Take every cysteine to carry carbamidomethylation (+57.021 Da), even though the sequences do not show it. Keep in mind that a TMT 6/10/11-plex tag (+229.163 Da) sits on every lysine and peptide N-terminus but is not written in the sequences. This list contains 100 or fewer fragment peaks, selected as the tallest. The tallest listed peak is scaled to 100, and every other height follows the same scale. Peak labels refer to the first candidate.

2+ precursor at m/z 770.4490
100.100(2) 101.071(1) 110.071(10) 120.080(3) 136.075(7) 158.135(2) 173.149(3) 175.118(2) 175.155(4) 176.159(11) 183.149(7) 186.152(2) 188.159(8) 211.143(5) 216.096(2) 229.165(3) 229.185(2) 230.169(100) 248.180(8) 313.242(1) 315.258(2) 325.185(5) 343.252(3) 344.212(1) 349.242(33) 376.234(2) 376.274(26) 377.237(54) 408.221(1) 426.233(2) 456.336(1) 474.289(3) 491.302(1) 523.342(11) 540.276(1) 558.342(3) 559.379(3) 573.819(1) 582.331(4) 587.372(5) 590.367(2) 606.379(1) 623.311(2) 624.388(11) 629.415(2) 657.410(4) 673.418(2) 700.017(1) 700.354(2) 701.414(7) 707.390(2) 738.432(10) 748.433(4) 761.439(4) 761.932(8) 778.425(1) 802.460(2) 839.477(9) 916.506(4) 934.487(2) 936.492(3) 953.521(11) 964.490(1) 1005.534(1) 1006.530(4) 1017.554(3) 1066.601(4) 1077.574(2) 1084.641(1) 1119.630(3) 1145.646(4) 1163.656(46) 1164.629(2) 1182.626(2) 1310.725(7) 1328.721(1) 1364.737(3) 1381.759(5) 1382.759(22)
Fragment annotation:
m/z 376.274: y1 +K
m/z 523.342: y2 +F
m/z 624.388: y3 +T
m/z 738.432: y4 +N
m/z 839.477: y5 +T
m/z 953.521: y6 +N
m/z 1066.601: y7 +L
m/z 1163.656: y8 +P
m/z 582.331: y8++
m/z 377.237: b1 +F
m/z 474.289: b2 +P
m/z 587.372: b3 +L
m/z 701.414: b4 +N
m/z 802.460: b5 +T
m/z 916.506: b6 +N
m/z 1017.554: b7 +T
m/z 1164.629: b8 +F
m/z 606.379: y3-H2O
m/z 936.492: y6-NH3
m/z 1145.646: y8-H2O
m/z 573.819: y8-NH3++
m/z 349.242: a1
m/z 559.379: a3
m/z 673.418: a4
m/z 761.439: precursor-H2O++
m/z 761.932: precursor-NH3++
m/z 183.149: int(PL-CO)
m/z 211.143: int(PL)
m/z 216.096: int(NT)
m/z 325.185: int(PLN)
m/z 426.233: int(PLNT)
m/z 540.276: int(PLNTN)
m/z 120.080: imm. F
m/z 230.169: tag ion
Match: FPLNTNTFK
Confidence in the match: 0.99
Modifications: only the fixed ones
Theoretical neutral mass: 1538.8863 Da
Mass error: -1.8 ppm
Bonds covered: 8 of 8
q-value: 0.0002

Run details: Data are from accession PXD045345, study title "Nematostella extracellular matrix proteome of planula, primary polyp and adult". This one is from Nematostella vectensis. The sample: material: decellularized mesoglea (extracellular matrix). The digest was prepared with trypsin. Spectrometer: Q Exactive.